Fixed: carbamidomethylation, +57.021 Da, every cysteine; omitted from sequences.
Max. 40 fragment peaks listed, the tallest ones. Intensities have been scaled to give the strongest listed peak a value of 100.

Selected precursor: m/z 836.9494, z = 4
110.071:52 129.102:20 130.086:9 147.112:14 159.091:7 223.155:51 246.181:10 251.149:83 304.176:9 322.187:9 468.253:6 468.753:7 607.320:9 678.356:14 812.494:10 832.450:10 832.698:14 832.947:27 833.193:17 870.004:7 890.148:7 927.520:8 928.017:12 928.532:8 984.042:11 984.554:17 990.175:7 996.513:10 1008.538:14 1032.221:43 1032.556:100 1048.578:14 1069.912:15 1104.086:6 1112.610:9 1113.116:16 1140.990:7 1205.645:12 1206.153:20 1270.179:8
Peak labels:
m/z 147.112: y1
m/z 246.181: y2
m/z 812.494: y14²⁺
m/z 870.004: y15²⁺
m/z 927.520: y16²⁺
m/z 1048.578: y18²⁺
m/z 1112.610: y19²⁺
m/z 1205.645: y20²⁺
m/z 1270.179: y21²⁺
m/z 1008.538: y26³⁺
m/z 1032.221: y27³⁺
m/z 1069.912: y28³⁺
m/z 251.149: b2
m/z 322.187: b3
m/z 607.320: b6
m/z 678.356: b7
m/z 468.253: b9²⁺
m/z 129.102: y1-H2O
m/z 130.086: y1-NH3
m/z 1104.086: y19-NH3²⁺
m/z 304.176: b3-H2O
m/z 223.155: a2
m/z 832.450: p-H2O⁴⁺
m/z 832.698: p-NH3⁴⁺
m/z 110.071: Imm-H
m/z 159.091: Imm-W
m/z 468.753: b9²⁺ isotope
m/z 832.947: p-NH3⁴⁺ isotope
m/z 833.193: p-NH3⁴⁺ 2nd isotope
m/z 928.017: y16²⁺ isotope
m/z 1032.556: y27³⁺ isotope
m/z 1113.116: y19²⁺ isotope
m/z 1206.153: y20²⁺ isotope
Candidate: HLAGEVAKEWQELDDAEKVQREPLLTLVK (99%)
Monoisotopic mass: 3343.7776 Da
Matched intensity: 91%
Backbone bonds with an ion: 14 of 28
Source protein: 26S proteasome non-ATPase regulatory subunit 2 (PSMD2, Q13200)
Order taken from the database: G4-V6, E12-L13, A16-L27

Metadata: The sample derives from Homo sapiens. Proteins were digested with trypsin. The method of fragmentation was HCD.